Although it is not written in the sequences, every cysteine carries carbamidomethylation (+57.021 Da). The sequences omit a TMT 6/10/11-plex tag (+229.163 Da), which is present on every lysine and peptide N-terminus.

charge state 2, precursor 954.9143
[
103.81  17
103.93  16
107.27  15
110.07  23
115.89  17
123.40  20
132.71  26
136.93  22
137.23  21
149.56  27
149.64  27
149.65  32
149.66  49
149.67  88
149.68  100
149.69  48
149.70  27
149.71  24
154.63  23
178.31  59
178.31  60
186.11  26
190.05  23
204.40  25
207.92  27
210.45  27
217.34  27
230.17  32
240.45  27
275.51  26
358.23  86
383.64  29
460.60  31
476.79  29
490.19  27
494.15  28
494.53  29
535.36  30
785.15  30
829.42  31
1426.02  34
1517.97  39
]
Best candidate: QIDNECTGNEDHTF (weak, 50%)
Precursor neutral mass: 1907.814 Da
Assigned peaks: 110.07 H immonium; 230.17 whole tag; 358.23 b1+; 829.42 b5+

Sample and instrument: organism=Mus musculus. Sample details: material: jejunal tissue. enzyme=trypsin. These are HCD spectra acquired on Orbitrap Fusion Lumos.